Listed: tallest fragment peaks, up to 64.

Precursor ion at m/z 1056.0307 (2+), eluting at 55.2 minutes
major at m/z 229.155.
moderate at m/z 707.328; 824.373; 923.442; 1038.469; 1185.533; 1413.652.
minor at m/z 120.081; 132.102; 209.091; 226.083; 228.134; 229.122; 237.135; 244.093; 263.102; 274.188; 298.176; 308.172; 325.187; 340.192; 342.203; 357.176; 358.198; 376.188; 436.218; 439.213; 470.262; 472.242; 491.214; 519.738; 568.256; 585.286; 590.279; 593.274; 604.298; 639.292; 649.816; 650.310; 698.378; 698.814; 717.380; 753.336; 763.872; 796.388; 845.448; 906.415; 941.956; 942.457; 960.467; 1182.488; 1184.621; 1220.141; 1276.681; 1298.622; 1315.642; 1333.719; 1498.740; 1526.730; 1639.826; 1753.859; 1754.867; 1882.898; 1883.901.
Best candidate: VHAMEANAVDFLDLLNEPL
ID confidence: 0.99
Mods: none | Chemical formula: C94H147N23O30S | Calculated monoisotopic mass: 2110.0405 Da | Share of listed intensity explained: 86% | Cleavages seen: 17 of 18 | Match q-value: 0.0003 | From protein: MotA/TolQ/ExbB proton channel (Celly_2039, F0RDV0) | Position in protein: 212-230 | Measured neutral mass: 2110.047 Da | Residues whose order the peaks leave open: V1-H2
Fragment assignments: 132.10 = y1, 229.16 = y2, 358.20 = y3, 472.24 = y4, 237.14 = b2, 308.17 = b3, 439.21 = b4, 568.26 = b5, 639.29 = b6, 753.34 = b7, 824.37 = b8, 923.44 = b9, 1038.47 = b10, 519.74 = b10++, 1185.53 = b11, 593.27 = b11++, 1298.62 = b12, 649.82 = b12++, 1413.65 = b13, 707.33 = b13++, 1526.73 = b14, 763.87 = b14++, 1639.83 = b15, 1753.86 = b16, 1882.90 = b17, 941.96 = b17++, 906.42 = b9-NH3, 698.81 = b13-NH3++, 1498.74 = a14, 226.08 = internal-NE-H2O, 228.13 = internal-LN, 244.09 = internal-NE, 263.10 = internal-DF, 342.20 = internal-LDL, 357.18 = internal-LNE, 376.19 = internal-DFL, 470.26 = internal-LLNE, 491.21 = internal-DFLD, 120.08 = Imm-F, 942.46 = b17++ isotope, 1754.87 = b16 isotope, 1883.90 = b17 isotope

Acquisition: Species in the dataset: Cellulophaga lytica and Pseudosulfitobacter pseudonitzschiae. The sample: material: cells from agar colonies; medium: RMAR agar (1.2% agar). Protein cleavage by trypsin. Fragmentation by HCD; spectra measured on Orbitrap Exploris 480.